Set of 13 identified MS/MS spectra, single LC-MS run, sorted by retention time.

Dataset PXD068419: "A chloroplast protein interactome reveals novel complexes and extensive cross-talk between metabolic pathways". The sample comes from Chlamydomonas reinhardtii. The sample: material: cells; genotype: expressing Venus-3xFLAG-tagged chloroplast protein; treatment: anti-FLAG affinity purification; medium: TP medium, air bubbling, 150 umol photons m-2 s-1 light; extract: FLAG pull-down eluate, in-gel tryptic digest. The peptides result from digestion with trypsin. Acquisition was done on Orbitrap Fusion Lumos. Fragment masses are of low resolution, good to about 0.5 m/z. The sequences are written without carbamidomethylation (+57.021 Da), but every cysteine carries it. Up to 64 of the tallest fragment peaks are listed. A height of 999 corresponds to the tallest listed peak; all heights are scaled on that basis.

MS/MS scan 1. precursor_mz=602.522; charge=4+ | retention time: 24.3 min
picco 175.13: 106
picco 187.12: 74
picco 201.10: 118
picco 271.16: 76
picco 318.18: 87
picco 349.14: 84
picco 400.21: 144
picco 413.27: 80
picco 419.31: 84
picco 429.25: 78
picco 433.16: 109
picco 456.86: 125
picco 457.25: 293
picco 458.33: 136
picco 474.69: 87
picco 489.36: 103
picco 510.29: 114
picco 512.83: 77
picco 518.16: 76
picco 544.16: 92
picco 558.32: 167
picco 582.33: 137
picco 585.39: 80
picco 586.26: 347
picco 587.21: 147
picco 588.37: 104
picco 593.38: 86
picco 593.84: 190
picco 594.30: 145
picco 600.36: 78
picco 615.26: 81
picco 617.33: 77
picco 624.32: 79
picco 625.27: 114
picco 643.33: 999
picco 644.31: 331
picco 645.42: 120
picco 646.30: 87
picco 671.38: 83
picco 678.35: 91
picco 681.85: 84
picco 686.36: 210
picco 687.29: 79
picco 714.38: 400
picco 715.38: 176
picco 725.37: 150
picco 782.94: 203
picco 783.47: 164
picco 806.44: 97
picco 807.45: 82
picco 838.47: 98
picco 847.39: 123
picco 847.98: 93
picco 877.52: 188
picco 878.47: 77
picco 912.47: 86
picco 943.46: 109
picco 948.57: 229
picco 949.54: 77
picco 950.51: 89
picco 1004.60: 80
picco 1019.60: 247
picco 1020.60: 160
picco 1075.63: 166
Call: RGGEGEGAEDSDDIAAAKEAEAMK
Probability correct: 0.99
Observed mass: 2406.059 Da
Peak identities:
643.33: b7
714.38: b8
586.26: b6
644.31: b7+i
457.25: b5
1019.60: y10
948.57: y9
782.94: y15^2
877.52: y8
715.38: b8+i
558.32: a6
1020.60: y10+i
725.37: y14^2
587.21: b6+i
400.21: b4
847.39: y16^2
625.27: b7-H2O
510.29: y10^2
175.13: y3^2
806.44: y7
678.35: y6
349.14: y3
681.85: y13^2
1004.60: y20^2
624.32: y12^2
429.25: a5
878.47: y8+i
949.54: y9+i
271.16: b3

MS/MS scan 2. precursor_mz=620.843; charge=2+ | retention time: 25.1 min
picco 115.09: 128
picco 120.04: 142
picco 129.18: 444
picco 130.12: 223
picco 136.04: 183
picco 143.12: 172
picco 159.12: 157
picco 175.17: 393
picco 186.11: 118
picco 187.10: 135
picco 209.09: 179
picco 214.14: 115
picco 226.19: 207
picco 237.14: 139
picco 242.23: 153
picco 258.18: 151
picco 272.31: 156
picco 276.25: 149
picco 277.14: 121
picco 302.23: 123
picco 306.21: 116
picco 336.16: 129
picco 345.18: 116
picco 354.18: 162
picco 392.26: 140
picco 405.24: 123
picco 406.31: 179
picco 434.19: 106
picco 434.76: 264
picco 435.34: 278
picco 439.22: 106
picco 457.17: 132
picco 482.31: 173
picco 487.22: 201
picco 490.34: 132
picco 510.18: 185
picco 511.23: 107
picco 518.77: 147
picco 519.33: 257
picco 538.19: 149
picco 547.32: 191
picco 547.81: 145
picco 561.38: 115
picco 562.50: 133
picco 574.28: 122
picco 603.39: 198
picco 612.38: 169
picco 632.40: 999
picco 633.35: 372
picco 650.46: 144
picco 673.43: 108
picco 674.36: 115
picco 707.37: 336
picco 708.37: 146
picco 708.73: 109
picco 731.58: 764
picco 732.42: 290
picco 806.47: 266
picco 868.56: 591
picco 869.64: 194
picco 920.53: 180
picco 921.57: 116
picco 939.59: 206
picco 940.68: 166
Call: FGPAHVAATLTR
Probability correct: 0.99
Observed mass: 1239.671 Da
Peak identities:
632.40: y6
731.58: y7
868.56: y8
175.17: y1
633.35: y6+i
732.42: y7+i
434.76: y8^2
939.59: y9
869.64: y8+i
547.32: y11^2
482.31: a5
258.18: y2-H2O
276.25: y2
187.10: b2-H2O
490.34: y4
302.23: b3
345.18: a4
561.38: y5

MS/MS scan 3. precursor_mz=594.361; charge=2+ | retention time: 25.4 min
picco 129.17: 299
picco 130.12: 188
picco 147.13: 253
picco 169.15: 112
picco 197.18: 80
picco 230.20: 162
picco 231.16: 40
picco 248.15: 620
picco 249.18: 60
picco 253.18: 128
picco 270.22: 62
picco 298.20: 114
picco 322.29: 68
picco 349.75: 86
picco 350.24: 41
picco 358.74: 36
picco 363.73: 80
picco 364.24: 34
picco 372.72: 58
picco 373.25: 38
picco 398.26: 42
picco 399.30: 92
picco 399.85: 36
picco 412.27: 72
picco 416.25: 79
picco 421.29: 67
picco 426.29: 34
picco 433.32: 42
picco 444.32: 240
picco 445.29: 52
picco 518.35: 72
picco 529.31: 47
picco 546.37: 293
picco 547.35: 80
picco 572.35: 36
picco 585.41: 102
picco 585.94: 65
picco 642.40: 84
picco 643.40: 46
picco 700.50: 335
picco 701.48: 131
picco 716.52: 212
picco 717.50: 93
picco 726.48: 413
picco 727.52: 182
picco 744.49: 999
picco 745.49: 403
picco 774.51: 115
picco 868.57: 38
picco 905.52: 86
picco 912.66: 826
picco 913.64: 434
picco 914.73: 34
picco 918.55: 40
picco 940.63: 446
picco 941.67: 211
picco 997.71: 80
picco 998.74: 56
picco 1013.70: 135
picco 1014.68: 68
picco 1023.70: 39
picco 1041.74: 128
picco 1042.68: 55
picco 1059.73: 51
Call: LRYLPTPVTK
Probability correct: 0.99
Observed mass: 1186.707 Da
Peak identities:
744.49: b6
248.15: y2
940.63: b8
726.48: b6-H2O
745.49: b6+i
129.17: y1-H2O
546.37: b4
147.13: y1
444.32: y4
716.52: a6
941.67: b8+i
727.52: b6-H2O+i
230.20: y2-H2O
1041.74: b9
253.18: b2-NH3
585.41: precursor-H2O^2
642.40: y6
547.35: b4+i
416.25: b3-NH3
518.35: a4
270.22: b2
1042.68: b9+i
445.29: y4+i
529.31: b4-NH3
643.40: b5
433.32: b3
918.55: y8
1023.70: b9-H2O
426.29: y4-H2O

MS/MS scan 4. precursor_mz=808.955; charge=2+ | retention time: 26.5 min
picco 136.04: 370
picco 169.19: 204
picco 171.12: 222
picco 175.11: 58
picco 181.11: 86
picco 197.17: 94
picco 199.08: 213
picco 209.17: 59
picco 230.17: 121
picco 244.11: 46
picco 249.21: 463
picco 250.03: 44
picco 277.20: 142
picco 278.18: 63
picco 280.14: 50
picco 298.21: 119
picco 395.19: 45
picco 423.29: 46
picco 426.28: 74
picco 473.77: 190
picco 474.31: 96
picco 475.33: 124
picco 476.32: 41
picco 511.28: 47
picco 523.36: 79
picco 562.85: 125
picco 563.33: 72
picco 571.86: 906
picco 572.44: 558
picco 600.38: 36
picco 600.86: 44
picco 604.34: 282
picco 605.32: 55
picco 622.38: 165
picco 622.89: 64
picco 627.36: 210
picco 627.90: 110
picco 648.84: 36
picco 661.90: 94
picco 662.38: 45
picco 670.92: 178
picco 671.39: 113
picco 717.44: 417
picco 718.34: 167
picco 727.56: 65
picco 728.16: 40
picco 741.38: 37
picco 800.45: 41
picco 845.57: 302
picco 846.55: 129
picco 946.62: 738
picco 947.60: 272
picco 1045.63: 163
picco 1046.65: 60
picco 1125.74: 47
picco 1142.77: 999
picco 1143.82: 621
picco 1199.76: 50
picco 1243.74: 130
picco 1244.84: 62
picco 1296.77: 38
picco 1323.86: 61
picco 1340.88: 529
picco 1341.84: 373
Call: YLPTPVTKIEQTAR
Probability correct: 0.99
Observed mass: 1615.895 Da
Peak identities:
1142.77: y10
571.86: y10^2 or b10^2
946.62: y8
1143.82: y10+i
572.44: b5
1340.88: y12
249.21: a2
717.44: y6
1341.84: y12+i
845.57: y7
604.34: y5
947.60: y8+i
473.77: y8^2
670.92: y12^2
718.34: y6+i
622.38: y11^2
1045.63: y9
277.20: b2
1243.74: y11
846.55: y7+i
562.85: y10-H2O^2 or b10-H2O^2
475.33: y4 or b4
671.39: b6
661.90: y12-H2O^2
523.36: y9^2
727.56: y13^2
1244.84: y11+i
1323.86: y12-NH3
1046.65: y9+i
175.11: y1
605.32: y5+i
423.29: y7^2

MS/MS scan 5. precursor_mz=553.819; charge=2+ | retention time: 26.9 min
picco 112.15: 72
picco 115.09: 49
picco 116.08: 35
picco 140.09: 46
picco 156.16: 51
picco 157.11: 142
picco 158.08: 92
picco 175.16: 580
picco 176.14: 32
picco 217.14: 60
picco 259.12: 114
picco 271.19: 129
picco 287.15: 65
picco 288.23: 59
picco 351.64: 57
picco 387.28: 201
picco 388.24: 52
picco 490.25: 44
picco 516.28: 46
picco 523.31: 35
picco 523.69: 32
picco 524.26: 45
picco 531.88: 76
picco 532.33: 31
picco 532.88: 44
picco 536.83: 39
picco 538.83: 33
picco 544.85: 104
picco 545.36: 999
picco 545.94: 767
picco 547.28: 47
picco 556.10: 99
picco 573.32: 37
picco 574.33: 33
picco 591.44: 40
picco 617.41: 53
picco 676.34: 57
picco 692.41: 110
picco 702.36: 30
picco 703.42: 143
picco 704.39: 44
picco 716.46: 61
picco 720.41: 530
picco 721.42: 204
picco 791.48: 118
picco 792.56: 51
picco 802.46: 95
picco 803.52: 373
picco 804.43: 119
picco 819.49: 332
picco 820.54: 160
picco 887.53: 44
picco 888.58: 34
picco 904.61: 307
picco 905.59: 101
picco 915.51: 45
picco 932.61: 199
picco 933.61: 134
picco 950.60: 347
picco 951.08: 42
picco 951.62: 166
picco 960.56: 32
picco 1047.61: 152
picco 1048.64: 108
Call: RFSVTEVLR
Probability correct: 0.99
Observed mass: 1105.623 Da
Peak identities:
175.16: y1
720.41: b6
803.52: y7
950.60: y8
819.49: b7
904.61: a8
721.42: b6+i
387.28: y3
932.61: b8
820.54: b7+i
703.42: b6-NH3
157.11: y1-H2O
933.61: b8+i
271.19: y2-NH3
804.43: y7+i
791.48: a7
692.41: a6
544.85: precursor-H2O^2
802.46: b7-NH3
287.15: b2-NH3
716.46: y6
288.23: y2
617.41: y5
388.24: y3+i
516.28: y4
915.51: b8-NH3
704.39: b6-NH3+i
490.25: b4
591.44: b5
573.32: b5-H2O
702.36: b6-H2O

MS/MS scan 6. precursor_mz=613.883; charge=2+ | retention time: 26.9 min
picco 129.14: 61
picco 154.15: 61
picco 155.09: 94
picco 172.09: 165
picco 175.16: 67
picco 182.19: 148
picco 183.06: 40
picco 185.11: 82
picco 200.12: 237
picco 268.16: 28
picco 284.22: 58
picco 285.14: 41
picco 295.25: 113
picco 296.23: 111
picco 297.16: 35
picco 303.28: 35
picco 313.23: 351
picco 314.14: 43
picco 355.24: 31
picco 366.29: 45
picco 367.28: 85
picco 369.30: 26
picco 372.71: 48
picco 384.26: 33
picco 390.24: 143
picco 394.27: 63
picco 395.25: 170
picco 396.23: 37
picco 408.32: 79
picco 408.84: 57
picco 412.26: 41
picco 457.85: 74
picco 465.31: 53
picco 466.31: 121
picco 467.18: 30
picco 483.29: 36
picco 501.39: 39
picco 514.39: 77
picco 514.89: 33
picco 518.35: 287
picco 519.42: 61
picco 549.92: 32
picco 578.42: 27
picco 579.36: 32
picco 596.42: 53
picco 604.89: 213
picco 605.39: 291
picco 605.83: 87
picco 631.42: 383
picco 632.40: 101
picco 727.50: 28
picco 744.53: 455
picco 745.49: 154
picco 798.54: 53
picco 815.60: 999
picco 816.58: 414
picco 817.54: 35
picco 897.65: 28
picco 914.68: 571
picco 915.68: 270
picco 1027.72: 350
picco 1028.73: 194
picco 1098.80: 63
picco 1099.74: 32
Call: QALVALLKSQR
Probability correct: 0.99
Observed mass: 1225.751 Da
Peak identities:
815.60: y7
914.68: y8
744.53: y6
816.58: y7+i
631.42: y5
313.23: b3
1027.72: y9
518.35: y4
915.68: y8+i
200.12: b2
604.89: precursor-H2O^2
1028.73: y9+i
395.25: b4-NH3
172.09: a2
745.49: y6+i
182.19: b2-H2O
390.24: y3
466.31: b5-NH3
295.25: b3-H2O
632.40: y5+i
408.32: y7^2
514.39: y9^2
457.85: y8^2
175.16: y1
1098.80: y10
394.27: b4-H2O
519.42: y4+i
798.54: y7-NH3
465.31: b5-H2O
596.42: b6
412.26: b4
501.39: y4-NH3
396.23: b4-NH3+i
483.29: b5
303.28: y2
384.26: a4
549.92: y10^2
579.36: b6-NH3
1099.74: y10+i
467.18: b5-NH3+i
897.65: y8-NH3
727.50: y6-NH3
578.42: b6-H2O

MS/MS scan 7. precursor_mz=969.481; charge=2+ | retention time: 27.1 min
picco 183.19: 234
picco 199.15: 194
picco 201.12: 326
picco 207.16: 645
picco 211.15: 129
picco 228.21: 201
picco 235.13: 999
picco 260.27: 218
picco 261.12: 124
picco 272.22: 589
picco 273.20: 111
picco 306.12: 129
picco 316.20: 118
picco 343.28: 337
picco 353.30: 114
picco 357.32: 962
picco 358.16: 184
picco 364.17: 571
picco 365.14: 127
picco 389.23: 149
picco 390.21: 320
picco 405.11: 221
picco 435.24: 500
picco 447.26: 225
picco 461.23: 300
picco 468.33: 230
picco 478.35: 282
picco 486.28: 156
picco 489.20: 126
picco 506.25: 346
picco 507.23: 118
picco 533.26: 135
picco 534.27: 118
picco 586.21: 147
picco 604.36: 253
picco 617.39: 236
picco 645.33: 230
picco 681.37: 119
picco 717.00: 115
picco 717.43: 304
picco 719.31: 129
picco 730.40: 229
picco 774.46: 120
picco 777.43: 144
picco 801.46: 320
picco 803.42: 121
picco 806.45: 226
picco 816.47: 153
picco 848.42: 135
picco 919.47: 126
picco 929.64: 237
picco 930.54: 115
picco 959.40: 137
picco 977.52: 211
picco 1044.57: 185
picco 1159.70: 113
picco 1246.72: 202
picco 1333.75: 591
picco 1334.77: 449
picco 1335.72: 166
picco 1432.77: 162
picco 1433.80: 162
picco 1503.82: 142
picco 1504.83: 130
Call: YAEAAVSSDDKALMEPLK
Probability correct: 0.99
Observed mass: 1936.947 Da
Peak identities:
235.13: b2
357.32: y3
207.16: a2
1333.75: y12
364.17: b3
435.24: b4
1334.77: y12+i
506.25: b5
801.46: y7
478.35: a5
929.64: y8
617.39: y5
468.33: y4-H2O
730.40: y6
260.27: y2
1246.72: y11
1044.57: y9
358.16: y3+i
1433.80: y13+i
1432.77: y13
486.28: y4
1503.82: y14
1504.83: y14+i
365.14: b3+i
507.23: b5+i
717.00: y13^2
930.54: y8+i
1159.70: y10

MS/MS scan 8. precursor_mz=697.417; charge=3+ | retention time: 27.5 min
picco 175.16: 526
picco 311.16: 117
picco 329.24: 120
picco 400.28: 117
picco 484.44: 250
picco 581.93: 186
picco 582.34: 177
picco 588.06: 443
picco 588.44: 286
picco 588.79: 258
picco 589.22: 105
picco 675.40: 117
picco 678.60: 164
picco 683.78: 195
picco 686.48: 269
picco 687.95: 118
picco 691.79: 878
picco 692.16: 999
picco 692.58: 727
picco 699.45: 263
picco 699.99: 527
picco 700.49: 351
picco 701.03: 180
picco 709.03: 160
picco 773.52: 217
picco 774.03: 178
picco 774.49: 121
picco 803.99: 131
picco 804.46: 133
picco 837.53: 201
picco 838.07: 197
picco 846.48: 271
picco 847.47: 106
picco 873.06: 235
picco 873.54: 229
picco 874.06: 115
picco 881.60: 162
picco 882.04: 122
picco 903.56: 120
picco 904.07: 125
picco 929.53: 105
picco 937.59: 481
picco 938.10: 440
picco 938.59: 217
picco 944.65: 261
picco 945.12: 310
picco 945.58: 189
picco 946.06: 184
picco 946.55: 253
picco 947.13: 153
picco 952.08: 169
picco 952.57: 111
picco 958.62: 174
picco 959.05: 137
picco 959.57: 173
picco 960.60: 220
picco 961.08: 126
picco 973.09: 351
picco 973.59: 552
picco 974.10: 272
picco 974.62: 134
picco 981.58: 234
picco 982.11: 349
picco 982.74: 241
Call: KAEAQFPRPAAGLLRPIVR
Probability correct: 0.90
Observed mass: 2089.229 Da
Peak identities:
691.79: precursor-H2O^3
175.16: y1
588.06: y16^3
484.44: y4 or b14^3
981.58: y18^2
581.93: y11^2
958.62: b18^2
881.60: y16^2
803.99: b15^2
329.24: b3
311.16: b3-H2O
400.28: b4
675.40: b6

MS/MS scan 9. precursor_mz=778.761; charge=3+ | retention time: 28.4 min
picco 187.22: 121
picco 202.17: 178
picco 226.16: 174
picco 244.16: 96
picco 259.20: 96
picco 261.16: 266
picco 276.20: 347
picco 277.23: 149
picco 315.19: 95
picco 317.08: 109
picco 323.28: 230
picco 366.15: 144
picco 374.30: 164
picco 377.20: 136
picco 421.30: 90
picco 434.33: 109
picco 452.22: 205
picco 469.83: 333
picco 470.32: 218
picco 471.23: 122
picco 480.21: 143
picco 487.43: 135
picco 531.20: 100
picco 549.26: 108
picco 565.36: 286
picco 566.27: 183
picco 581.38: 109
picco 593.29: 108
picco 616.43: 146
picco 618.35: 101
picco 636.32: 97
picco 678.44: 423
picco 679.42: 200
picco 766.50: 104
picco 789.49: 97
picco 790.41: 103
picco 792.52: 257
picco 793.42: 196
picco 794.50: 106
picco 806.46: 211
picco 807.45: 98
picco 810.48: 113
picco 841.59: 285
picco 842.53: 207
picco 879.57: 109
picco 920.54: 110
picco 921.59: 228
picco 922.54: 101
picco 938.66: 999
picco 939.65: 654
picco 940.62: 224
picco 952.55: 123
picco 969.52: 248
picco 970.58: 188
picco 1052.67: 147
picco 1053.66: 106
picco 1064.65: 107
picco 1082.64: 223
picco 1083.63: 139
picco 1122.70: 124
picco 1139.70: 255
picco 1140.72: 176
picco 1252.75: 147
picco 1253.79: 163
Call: FKTLNSDYILSNPPKEILNK
Probability correct: 0.99
Observed mass: 2333.261 Da
Peak identities:
938.66: y8
939.65: y8+i
276.20: b2
469.83: y8^2
841.59: y7
261.16: y2
1139.70: y10
969.52: b8
921.59: y8-NH3
1082.64: b9
806.46: b7
970.58: b8+i
1140.72: y10+i
374.30: y3
1252.75: y11
1052.67: y9
616.43: y5
1083.63: b9+i
377.20: b3
487.43: y4
1122.70: y10-NH3
1053.66: y9+i
922.54: y8-NH3+i
807.45: b7+i
244.16: y2-NH3 or y4^2
259.20: b2-NH3
421.30: y7^2

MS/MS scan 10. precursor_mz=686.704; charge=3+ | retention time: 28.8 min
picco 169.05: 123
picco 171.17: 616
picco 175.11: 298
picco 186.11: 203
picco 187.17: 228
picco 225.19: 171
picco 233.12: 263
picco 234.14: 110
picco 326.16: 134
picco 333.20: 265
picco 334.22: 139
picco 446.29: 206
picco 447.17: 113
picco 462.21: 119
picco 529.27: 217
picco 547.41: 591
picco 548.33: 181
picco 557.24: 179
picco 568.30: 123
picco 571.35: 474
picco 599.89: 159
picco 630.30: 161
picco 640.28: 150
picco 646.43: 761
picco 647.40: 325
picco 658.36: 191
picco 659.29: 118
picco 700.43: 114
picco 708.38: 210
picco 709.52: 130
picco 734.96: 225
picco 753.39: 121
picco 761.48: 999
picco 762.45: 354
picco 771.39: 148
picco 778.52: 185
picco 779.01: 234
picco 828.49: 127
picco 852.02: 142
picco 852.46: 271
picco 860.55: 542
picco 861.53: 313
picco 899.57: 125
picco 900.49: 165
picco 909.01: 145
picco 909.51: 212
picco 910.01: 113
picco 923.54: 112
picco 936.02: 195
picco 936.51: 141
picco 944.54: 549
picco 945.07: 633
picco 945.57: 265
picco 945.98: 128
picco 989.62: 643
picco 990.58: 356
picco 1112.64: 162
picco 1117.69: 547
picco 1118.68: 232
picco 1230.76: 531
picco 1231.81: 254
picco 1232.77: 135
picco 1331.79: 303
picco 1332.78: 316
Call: AVANFSHTLKEVDVTLSAR
Probability correct: 0.99
Observed mass: 2057.090 Da
Peak identities:
761.48: y7
646.43: y6
989.62: y9
171.17: b2
547.41: y5
944.54: y17^2
1117.69: y10
860.55: y8
1230.76: y11
990.58: y9+i
762.45: y7+i
647.40: y6+i
1332.78: y12+i
861.53: y8+i
1331.79: y12
175.11: y1
852.46: y15^2
333.20: y3
1231.81: y11+i
1118.68: y10+i
734.96: y13^2
446.29: y4
778.52: y14^2
548.33: y5+i
630.30: y17^3
599.89: b11^2
909.01: y16^2
828.49: b8
923.54: b9-H2O

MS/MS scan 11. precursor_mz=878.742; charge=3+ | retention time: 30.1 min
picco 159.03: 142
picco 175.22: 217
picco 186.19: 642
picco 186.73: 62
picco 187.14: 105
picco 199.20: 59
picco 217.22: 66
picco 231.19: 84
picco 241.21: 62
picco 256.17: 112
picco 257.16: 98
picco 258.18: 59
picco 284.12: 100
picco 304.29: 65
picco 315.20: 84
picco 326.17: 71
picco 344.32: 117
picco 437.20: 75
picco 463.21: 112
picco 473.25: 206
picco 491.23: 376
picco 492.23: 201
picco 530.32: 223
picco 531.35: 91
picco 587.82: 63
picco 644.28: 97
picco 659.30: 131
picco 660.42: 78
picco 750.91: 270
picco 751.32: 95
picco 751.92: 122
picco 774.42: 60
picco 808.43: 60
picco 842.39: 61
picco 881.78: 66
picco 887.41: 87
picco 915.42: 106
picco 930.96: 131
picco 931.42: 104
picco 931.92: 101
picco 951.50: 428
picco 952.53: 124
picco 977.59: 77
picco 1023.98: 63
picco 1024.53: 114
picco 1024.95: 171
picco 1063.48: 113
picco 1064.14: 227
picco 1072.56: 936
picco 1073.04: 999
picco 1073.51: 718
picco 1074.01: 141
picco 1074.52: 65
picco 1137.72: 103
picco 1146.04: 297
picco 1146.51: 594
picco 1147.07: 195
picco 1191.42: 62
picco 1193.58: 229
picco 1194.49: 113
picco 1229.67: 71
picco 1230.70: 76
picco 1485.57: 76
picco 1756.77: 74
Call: SAGKFPWSGTDRDYDYEELLER
Probability correct: 0.99
Observed mass: 2633.204 Da
Peak identities:
1072.56: y17^2
1146.51: y18^2
951.50: y7
491.23: b5
750.91: y11^2
530.32: y4
175.22: y1
473.25: b5-H2O
659.30: y5
930.96: y15^2
952.53: y7+i
344.32: b4
1063.48: y17-H2O^2
531.35: y4+i
887.41: y14^2
1230.70: b21^2
1756.77: y14-NH3
326.17: b4-H2O
304.29: y2
1023.98: y16^2
842.39: b15^2
774.42: b7
808.43: y12^2

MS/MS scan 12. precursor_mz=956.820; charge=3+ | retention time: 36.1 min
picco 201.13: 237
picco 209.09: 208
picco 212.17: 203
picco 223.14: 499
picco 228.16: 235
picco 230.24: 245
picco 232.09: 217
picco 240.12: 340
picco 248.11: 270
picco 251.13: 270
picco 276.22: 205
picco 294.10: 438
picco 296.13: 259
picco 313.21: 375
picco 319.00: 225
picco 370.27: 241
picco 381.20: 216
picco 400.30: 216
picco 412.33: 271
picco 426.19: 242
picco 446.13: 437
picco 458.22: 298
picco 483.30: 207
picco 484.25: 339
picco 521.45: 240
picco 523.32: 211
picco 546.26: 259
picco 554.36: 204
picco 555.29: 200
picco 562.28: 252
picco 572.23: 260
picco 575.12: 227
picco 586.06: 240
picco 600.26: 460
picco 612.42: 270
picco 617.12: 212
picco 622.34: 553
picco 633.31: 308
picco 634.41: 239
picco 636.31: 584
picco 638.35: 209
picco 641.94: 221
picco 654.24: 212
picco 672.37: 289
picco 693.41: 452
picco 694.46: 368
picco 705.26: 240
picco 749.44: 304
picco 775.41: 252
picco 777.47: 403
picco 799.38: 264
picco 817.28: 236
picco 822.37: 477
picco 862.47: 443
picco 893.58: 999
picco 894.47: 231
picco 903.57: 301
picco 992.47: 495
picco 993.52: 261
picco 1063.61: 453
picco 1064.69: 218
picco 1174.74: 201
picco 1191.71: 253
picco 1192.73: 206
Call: SYEKQLLEDCVAQIQAVAEATGAVFK
Probability correct: 0.99
Observed mass: 2867.438 Da
Peak identities:
893.58: y9
636.31: b5
622.34: y6
223.14: a2
992.47: y10
822.37: y8
1063.61: y11
693.41: y7
862.47: b7
294.10: y2
749.44: b6
903.57: b15^2
251.13: b2
993.52: y10+i
1191.71: y12
521.45: y5
894.47: y9+i
1064.69: y11+i
1192.73: y12+i
276.22: y2-H2O
1174.74: b21^2

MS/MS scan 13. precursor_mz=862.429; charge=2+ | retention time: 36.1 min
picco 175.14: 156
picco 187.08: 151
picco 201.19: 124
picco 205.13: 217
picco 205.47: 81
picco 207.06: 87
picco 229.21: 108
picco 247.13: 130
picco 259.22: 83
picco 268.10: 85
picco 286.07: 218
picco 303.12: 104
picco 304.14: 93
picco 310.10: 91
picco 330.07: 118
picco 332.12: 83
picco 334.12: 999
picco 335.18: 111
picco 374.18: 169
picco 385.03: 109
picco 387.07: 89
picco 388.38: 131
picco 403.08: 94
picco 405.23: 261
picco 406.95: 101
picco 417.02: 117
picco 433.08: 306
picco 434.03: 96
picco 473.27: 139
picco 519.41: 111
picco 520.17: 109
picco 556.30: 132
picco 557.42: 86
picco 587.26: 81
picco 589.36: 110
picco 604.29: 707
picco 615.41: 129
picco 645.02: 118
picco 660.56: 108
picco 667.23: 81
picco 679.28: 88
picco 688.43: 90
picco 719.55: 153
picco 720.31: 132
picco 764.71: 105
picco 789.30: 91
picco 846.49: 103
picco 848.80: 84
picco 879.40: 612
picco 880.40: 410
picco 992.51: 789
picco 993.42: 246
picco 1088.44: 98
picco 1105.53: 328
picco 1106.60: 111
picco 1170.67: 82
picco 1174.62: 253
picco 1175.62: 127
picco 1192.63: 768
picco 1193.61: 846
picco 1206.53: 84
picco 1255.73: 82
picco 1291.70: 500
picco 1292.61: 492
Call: FGEVVSLLCDMVAAGR
Probability correct: 0.99
Observed mass: 1722.843 Da
Peak identities:
334.12: b3
992.51: y9
1192.63: y11
604.29: y6
879.40: y8
1291.70: y12
1292.61: y12+i
880.40: y8+i
1105.53: y10
433.08: b4
405.23: a4
1174.62: y11-H2O
993.42: y9+i
205.13: b2
374.18: y4
175.14: y1
187.08: b2-H2O
473.27: y5
1106.60: y10+i
303.12: y3
434.03: b4+i